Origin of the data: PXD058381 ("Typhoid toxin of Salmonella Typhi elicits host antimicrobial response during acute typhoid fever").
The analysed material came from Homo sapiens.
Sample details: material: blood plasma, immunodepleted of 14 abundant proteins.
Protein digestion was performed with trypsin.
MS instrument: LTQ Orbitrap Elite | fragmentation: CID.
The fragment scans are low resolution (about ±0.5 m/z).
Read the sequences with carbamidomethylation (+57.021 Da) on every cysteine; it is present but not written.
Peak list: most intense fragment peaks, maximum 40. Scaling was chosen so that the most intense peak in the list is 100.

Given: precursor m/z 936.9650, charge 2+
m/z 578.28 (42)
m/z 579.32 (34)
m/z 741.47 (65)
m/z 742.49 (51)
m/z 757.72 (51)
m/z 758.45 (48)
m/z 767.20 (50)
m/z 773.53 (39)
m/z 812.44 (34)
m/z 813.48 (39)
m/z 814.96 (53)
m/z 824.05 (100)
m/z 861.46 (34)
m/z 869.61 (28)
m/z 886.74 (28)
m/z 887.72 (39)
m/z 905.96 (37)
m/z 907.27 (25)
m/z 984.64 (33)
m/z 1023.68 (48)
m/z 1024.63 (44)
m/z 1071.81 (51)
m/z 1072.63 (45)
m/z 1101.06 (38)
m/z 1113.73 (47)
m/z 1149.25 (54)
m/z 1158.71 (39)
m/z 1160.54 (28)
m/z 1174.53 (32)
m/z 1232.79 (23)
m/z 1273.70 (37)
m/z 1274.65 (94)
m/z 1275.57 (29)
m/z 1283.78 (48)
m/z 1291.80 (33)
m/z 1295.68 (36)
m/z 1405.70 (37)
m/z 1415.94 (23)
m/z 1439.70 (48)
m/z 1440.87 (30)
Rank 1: LLLQMDSSATAYGSTVSK as its M+1 isotope
Reliability: 0.65
Close rivals: LLLQ[Deamidated]MDSSATAYGSTVSK (0.10)
The extra dalton could be deamidation or an isotope peak.
Peaks accounted for, assuming the first: 741.47 -> y7; 1071.81 -> y11; 767.20 -> y15 2+; 578.28 -> y6; 1158.71 -> y12; 1273.70 -> y13; 812.44 -> y8; 984.64 -> y10